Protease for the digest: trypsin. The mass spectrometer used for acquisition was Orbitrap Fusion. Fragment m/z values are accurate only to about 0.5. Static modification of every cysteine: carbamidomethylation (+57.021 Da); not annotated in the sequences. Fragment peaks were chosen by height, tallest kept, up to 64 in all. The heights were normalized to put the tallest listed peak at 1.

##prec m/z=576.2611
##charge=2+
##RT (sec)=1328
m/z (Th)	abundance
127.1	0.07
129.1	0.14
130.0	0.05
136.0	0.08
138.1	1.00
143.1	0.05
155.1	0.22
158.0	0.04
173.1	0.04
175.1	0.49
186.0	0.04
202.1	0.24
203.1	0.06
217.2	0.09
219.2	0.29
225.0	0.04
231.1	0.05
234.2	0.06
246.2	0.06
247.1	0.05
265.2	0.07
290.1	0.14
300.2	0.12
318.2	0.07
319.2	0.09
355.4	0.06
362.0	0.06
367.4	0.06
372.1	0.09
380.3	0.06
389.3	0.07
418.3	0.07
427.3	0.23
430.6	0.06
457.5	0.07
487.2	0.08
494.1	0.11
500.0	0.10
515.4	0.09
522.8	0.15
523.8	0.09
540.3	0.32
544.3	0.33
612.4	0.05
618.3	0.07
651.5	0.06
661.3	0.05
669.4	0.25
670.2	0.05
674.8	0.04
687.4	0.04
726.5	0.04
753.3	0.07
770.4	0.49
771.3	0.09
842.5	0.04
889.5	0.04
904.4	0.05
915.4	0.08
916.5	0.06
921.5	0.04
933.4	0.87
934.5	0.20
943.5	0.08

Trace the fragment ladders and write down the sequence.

The 2+ precursor at m/z 576.2611 corresponds to a neutral mass of 1150.508 Da.

Series: y; read from: C-terminus; start: water plus a proton (19.018):
y1 175.1: +156.1 = R
y2 290.1: +115.0 = D
y3 427.3: +137.2 = H
y4 540.3: +113.0 = L/I
y5 669.4: +129.1 = E
y6 770.4: +101.0 = T
y7 933.4: +163.0 = Y
The whole peptide (MH+) lies 218.1 above the last y ion, matching a gap, perhaps A + F, or A + M(+15.99), or M + S

From a start of one proton (1.007), the b ions read from the N-terminal end:
b2 219.2: +218.2 = a gap, perhaps A + F, or A + M(+15.99), or M + S
b 612.4: +393.2 = a gap (residues unknown)

Reading, N- to C-terminus: [gap 218.2]YTELHDR (unresolved stretches are given as masses). L stands for leucine or isoleucine, which have the same mass.

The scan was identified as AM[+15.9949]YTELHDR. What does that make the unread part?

AM[+15.9949] weighs 218.073, for the gap of 218.2.
Whole peptide: calculated 1150.508 Da, measured 1150.508.

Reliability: 99%
Explained peaks:
y1 +R	175.1
y2 +D	290.1
y3 +H	427.3
y4 +L	540.3
y5 +E	669.4
y6 +T	770.4
y7 +Y	933.4
b2 +AM[+15.9949]	219.2
b5 +YTE	612.4
y1-NH3	158.0
y6-NH3	753.3
y7-H2O	915.4
b2-NH3	202.1
imm(Y)	136.0
y6 iso1	771.3
y7 iso1	934.5